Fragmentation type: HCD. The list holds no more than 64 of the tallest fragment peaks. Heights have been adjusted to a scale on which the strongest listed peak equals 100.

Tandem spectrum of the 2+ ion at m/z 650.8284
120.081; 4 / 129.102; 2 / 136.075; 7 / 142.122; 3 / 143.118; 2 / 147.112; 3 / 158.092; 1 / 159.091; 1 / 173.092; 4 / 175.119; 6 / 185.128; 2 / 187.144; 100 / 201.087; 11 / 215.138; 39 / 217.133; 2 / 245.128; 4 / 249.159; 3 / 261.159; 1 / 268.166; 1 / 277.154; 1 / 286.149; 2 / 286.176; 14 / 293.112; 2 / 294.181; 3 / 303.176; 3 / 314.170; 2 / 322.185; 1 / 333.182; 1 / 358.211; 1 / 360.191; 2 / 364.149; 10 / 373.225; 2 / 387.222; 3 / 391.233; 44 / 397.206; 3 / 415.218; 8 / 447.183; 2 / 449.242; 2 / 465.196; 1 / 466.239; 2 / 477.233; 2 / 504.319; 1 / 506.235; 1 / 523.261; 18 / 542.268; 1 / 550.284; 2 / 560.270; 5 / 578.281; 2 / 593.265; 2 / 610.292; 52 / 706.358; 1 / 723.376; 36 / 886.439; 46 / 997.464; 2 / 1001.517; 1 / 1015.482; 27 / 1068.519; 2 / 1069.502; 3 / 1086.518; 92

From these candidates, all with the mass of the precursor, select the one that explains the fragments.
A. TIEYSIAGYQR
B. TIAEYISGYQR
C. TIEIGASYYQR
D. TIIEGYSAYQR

Option B: TIAEYISGYQR. The matched b and y ions number 6 for A, 13 for B, 5 for C and 5 for D.

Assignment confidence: very high, 99%
Fragment assignments: 136.075 = imm(Y), 158.092 = y1-NH3, 173.092 = AE-CO internal, 175.119 = y1, 185.128 = IA internal, 187.144 = a2, 201.087 = AE internal, 215.138 = b2, 249.159 = YI-CO internal, 268.166 = b3-H2O, 277.154 = YI internal, 286.149 = y2-NH3, 286.176 = b3, 293.112 = EY internal, 303.176 = y2, 314.170 = IAE internal, 364.149 = AEY internal, 387.222 = a4, 397.206 = b4-H2O, 415.218 = b4, 466.239 = y3, 477.233 = IAEY internal, 506.235 = y4-NH3, 523.261 = y4, 550.284 = a5, 560.270 = b5-H2O, 578.281 = b5, 593.265 = y5-NH3, 610.292 = y5, 723.376 = y6, 886.439 = y7, 997.464 = y8-H2O, 1015.482 = y8, 1069.502 = y9-NH3, 1086.518 = y9